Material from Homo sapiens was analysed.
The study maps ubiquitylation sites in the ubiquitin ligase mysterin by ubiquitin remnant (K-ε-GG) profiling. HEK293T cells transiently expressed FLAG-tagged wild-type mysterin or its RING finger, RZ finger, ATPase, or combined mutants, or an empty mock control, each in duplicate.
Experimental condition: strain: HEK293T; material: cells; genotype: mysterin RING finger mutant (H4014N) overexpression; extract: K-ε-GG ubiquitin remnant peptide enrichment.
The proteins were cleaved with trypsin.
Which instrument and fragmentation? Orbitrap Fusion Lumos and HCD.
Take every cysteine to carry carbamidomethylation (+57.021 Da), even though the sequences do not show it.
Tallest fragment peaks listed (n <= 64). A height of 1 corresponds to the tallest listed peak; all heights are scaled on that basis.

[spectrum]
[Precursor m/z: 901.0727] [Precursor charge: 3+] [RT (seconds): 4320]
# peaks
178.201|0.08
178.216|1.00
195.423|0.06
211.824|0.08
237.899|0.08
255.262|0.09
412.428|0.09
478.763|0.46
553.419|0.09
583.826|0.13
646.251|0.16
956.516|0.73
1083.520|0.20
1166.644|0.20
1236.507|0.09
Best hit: AADCEVEQWDSDEPIPAK(gg)ELER - tentative
Annotation:
| m/z | ion |
|---|---|
| 956.516 | y7 |
| 478.763 | y7 2+ |
| 1166.644 | y9 |
| 583.826 | y9 2+ |
| 646.251 | b6 |